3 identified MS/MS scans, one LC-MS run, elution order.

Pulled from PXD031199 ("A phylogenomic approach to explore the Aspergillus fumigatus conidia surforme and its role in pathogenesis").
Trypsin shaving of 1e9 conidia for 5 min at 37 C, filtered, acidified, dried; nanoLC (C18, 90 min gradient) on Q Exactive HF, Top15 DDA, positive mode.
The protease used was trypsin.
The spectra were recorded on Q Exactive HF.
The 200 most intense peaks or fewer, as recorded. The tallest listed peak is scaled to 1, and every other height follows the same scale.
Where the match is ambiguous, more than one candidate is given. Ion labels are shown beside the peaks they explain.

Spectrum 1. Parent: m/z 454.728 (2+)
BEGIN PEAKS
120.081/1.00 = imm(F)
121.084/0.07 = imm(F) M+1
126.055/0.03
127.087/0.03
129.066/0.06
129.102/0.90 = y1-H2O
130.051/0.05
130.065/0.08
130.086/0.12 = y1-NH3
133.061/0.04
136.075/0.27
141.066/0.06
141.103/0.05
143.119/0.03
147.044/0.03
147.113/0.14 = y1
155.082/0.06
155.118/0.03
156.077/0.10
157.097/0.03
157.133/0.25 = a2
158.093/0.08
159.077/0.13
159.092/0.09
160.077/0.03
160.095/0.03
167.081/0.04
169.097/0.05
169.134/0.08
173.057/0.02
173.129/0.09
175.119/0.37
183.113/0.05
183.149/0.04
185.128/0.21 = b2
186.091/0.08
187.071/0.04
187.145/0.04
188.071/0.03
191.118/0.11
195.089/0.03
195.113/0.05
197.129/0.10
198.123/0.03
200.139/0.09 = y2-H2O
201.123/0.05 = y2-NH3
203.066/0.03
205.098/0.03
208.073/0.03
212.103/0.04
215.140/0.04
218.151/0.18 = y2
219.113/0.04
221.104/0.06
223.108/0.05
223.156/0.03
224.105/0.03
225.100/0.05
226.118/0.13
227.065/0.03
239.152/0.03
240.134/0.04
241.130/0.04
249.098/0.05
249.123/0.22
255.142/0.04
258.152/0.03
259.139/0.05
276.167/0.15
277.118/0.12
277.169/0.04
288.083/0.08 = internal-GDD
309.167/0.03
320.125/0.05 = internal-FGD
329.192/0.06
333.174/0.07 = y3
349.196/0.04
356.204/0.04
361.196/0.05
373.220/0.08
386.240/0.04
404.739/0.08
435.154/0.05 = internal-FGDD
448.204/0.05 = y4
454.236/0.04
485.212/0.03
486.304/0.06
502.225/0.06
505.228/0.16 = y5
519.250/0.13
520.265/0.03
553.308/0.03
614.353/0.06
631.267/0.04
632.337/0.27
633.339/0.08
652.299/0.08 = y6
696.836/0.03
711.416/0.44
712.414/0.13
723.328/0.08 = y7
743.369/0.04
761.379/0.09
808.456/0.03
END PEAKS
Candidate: LAAFGDDAK selected as M+1
P(correct): 0.90
Alternatives: FEINETR (0.05)
Modifications: none
Chemical formula: C40H62N10O14
Observed mass: 907.441 Da (M+1 peak)

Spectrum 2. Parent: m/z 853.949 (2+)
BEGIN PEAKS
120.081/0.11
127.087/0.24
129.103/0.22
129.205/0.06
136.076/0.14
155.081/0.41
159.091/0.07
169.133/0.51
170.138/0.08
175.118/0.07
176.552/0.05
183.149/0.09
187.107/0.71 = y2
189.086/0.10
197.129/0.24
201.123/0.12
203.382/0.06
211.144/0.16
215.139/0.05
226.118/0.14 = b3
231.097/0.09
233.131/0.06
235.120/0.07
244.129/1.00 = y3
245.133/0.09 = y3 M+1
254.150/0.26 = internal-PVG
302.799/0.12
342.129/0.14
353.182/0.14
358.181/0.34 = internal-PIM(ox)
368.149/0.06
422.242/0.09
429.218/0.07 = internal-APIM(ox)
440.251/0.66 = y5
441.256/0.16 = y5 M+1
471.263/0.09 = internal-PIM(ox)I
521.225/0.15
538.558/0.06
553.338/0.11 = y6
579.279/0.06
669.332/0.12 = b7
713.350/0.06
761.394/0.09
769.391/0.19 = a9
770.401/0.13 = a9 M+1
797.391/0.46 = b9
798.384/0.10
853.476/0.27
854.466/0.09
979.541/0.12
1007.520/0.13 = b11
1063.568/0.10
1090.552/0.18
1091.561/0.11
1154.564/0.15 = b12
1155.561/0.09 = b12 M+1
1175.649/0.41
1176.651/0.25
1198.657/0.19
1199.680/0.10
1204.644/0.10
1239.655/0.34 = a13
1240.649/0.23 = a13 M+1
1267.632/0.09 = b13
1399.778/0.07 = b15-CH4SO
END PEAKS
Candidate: GAPARDTGAPIM(ox)IPVGPA
P(correct): 0.90
Alternatives: -
Modifications: oxidation on M12
Chemical formula: C74H123N21O23S
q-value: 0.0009
Observed mass: 1705.883 Da
Specificity: one end was not made by the enzyme

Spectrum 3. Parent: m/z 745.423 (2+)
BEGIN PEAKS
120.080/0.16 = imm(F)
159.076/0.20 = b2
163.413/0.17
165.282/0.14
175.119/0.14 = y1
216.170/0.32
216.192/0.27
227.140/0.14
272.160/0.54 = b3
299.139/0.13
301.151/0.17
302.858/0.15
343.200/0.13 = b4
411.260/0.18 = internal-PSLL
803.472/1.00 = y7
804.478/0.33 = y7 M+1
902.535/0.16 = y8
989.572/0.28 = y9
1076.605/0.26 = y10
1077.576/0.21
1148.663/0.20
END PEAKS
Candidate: SALAASSVPSLLFAR
P(correct): 0.99
Alternatives: -
Modifications: none
Chemical formula: C67H112N18O20
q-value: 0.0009
Observed mass: 1488.831 Da
Specificity: one end was not made by the enzyme